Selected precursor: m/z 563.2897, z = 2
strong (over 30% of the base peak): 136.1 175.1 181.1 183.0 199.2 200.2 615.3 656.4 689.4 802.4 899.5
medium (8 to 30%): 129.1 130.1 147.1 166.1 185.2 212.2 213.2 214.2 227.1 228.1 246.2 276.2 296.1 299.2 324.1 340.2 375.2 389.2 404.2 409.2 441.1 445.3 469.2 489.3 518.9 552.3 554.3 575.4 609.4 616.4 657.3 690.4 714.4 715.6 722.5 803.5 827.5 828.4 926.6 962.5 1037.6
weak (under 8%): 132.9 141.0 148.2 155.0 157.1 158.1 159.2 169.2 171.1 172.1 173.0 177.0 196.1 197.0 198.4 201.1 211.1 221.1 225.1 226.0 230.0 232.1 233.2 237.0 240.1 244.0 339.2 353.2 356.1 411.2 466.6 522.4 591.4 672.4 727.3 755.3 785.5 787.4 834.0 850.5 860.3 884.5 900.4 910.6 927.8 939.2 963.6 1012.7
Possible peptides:
1) AGM[Oxidation]QLSLFSR (confidence 90%)
2) YC[Carbamidomethyl]INSISLR (confidence 5%)
Different peptides fit this precursor.
Calculated mass: 1124.5648 Da
Mass error: +0.0 ppm
Matched intensity: 11%
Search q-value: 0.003
Protein match: Phosphogluconate dehydratase (edd, A0QP89)
Position in protein: 123-132
Protein's organism: Mycolicibacterium smegmatis
Identified fragments for the leading candidate: 129.1 (b2) | 157.1 (y1-H2O) | 175.1 (y1) | 276.2 (b3) | 404.2 (b4) | 409.2 (y3) | 522.4 (y4) | 554.3 (precursor-H2O++) | 591.4 (y5-H2O) | 609.4 (y5) | 722.5 (y6) | 850.5 (y7) | 1037.6 (y9-NH3)

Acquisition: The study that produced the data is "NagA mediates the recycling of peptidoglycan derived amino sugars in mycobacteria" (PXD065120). The sample was taken from Mycolicibacterium smegmatis. Conditions of this sample: material: whole cells; medium: Middlebrook 7H9; time: mid-exponential phase (OD600 0.8); genotype: nagA deletion mutant. enzyme=trypsin. MS instrument: Orbitrap Fusion. The fragment scans are low resolution (about ±0.5 m/z).